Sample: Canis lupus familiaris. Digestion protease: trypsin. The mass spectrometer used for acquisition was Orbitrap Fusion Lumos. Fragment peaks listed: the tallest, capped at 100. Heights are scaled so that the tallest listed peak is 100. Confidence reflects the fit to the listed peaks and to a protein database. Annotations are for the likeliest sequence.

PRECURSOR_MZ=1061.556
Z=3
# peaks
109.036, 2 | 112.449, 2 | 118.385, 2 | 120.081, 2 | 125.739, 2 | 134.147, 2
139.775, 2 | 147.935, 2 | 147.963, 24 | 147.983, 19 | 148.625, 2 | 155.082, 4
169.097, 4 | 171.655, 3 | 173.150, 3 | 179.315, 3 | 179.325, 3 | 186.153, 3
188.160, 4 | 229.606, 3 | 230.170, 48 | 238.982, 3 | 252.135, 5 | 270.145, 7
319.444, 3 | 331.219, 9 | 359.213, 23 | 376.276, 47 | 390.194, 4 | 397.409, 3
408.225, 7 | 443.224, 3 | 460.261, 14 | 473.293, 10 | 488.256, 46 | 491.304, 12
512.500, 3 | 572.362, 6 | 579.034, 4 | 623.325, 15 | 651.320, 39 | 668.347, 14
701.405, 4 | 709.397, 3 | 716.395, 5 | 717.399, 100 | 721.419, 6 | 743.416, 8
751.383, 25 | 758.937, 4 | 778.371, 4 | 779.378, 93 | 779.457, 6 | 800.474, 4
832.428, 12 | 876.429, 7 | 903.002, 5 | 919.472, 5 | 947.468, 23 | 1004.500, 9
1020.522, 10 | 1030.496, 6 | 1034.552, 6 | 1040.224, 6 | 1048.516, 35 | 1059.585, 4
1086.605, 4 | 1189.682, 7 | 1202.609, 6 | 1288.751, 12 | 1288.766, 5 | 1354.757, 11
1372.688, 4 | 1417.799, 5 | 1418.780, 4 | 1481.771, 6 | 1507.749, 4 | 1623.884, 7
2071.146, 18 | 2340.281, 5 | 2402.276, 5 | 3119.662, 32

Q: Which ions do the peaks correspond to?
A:
* 120.081 = F immonium
* 155.082 = internal PG
* 169.097 = internal PA
* 230.170 = whole tag
* 252.135 = internal PAT-H2O
* 270.145 = internal PAT
* 331.219 = a1
* 359.213 = b1
* 376.276 = y1
* 460.261 = a2
* 473.293 = y2-H2O
* 488.256 = b2
* 491.304 = y2
* 572.362 = internal VK(tmt)D
* 623.325 = a3
* 651.320 = b3
* 701.405 = internal EVK(tmt)D
* 709.397 = y8 2+
* 717.399 = y4
* 751.383 = a4
* 758.937 = y9 2+
* 779.378 = b4
* 832.428 = y5
* 876.429 = b5
* 919.472 = a6
* 947.468 = b6
* 1020.522 = a7
* 1030.496 = b7-H2O
* 1040.224 = p-CH4SO 3+
* 1048.516 = b7
* 1189.682 = y6
* 1288.751 = y7
* 1372.688 = b11
* 1417.799 = y8
* 2071.146 = y15-CH4SO
* 2340.281 = y18-CH4SO
* 2402.276 = b18-CH4SO

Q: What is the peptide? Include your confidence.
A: (tmt)-EEYQPATPGLGM(ox)FVEVK(tmt)DPEDK(tmt) - high

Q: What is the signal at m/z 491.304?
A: m/z 491.304 is due to y2, that is, the last 2 residues (DK), charge 1+.

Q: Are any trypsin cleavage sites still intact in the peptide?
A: 1 found, after K17.

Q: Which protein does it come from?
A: Transmembrane p24 trafficking protein 9 (TMED9, A0A8C0M7W2), residues 74 to 95.